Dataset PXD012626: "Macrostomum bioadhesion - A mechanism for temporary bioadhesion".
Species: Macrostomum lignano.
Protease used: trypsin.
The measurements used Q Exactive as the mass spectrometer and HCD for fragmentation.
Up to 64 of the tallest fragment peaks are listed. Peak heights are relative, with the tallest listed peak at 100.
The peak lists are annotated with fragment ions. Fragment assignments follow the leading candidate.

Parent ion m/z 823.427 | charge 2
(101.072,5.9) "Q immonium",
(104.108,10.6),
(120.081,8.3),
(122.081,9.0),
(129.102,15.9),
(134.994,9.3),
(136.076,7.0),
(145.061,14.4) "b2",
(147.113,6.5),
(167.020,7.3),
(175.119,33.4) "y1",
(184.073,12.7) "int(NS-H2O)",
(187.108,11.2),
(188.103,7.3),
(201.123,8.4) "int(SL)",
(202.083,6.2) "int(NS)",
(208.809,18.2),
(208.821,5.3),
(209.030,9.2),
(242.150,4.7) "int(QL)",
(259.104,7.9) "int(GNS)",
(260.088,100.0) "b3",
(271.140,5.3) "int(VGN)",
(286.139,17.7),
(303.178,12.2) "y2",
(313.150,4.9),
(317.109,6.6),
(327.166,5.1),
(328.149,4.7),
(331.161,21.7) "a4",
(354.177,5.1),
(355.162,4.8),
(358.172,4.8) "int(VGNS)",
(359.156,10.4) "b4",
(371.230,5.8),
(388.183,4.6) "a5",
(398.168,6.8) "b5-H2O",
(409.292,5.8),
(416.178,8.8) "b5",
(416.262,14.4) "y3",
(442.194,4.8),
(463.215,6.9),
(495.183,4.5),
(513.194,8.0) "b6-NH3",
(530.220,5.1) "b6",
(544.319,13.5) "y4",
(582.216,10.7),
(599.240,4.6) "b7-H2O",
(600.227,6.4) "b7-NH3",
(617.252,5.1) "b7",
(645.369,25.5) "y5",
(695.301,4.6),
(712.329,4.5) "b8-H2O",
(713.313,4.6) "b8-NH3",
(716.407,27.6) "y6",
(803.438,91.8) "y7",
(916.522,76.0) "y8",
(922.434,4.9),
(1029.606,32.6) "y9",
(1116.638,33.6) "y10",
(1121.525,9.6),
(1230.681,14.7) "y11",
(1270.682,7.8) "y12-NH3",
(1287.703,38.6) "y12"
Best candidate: SGDVGNSLLSATQLQR - secure, 99%
Molecular formula: C67H116N22O26 | Monoisotopic mass: 1644.8431 Da | Cleavages seen: 14 of 15 | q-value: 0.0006 | Precursor neutral mass: 1644.839 Da | Order taken from the database: S1-G2